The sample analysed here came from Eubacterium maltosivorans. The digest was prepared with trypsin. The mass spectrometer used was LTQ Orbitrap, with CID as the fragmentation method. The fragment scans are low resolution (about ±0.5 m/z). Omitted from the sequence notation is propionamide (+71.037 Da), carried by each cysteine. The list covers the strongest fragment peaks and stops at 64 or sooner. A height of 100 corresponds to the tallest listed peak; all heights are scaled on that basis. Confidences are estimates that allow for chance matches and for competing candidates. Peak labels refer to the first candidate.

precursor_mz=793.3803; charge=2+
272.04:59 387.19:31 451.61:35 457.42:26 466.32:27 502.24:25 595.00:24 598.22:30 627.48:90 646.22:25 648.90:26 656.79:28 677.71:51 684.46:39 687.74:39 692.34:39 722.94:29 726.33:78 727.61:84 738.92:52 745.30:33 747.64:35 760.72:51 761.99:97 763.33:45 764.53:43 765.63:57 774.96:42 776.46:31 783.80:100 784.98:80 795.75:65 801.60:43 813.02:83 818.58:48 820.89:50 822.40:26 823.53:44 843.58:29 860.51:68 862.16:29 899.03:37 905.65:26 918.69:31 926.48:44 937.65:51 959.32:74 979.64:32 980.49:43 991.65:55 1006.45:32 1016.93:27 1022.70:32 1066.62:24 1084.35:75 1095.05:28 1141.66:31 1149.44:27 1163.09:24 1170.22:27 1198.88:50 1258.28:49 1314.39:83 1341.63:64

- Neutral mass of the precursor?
  1584.746 Da, obtained as 2 × (m/z − 1.00728).

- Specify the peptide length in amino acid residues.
  It has 14 residues.

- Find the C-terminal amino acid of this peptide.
  It is arginine (R).

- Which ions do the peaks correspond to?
  - y2 +PR, 272.04
- y3 +D, 387.19
- y4 +D, 502.24
- y6 +GW, 745.30
- y7 +D, 860.51
- y8 +V, 959.32
- y11 +EGI, 1258.28
- b4, 457.42
- b7 +GIV, 726.33
- b10 +DGW, 1084.35
- b12 +DD, 1314.39

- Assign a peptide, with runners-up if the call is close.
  {"LVDEGIVDGWDDPR": "99%"}